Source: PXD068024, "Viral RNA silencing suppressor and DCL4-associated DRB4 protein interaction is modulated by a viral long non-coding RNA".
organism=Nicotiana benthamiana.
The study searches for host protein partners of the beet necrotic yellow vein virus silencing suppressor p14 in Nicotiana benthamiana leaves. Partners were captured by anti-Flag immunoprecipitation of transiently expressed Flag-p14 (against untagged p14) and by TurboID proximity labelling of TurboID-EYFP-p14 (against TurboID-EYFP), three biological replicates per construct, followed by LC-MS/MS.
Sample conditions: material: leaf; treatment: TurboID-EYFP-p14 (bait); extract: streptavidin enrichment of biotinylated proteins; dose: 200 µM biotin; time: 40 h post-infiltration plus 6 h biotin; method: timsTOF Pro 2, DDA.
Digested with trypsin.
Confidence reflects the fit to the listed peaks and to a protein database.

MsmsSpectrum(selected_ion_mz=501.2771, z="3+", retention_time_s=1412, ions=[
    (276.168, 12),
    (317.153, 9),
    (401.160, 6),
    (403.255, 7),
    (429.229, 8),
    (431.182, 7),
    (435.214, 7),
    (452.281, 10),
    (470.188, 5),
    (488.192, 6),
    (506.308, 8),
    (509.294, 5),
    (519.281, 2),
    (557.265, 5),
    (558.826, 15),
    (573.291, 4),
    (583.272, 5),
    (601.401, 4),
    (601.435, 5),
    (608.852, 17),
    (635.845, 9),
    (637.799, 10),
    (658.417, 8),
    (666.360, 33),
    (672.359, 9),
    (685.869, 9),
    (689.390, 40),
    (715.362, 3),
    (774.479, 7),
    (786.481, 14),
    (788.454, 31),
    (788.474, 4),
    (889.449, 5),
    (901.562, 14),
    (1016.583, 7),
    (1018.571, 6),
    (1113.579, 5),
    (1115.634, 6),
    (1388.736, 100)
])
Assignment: IGDTVDIVGLKDTR
Confidence in the match: very strong, 99%
Lower-ranked matches: none
PTMs: none | Calculated mass: 1500.8148 Da | Mass error: -3.5 ppm | Matched intensity: 61% | Backbone bonds with an ion: 10 of 13 | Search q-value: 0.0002 | Residues whose order the peaks leave open: G9-L10, K11-D12, T13-R14
Peaks accounted for: 276.168 (y2), 519.281 (y4), 583.272 (b6-H2O), 608.852 (y11++), 666.360 (y12++), 672.359 (y6-NH3), 685.869 (y13-H2O++), 689.390 (y6), 788.454 (y7), 901.562 (y8), 1016.583 (y9), 1115.634 (y10), 1388.736 (y13)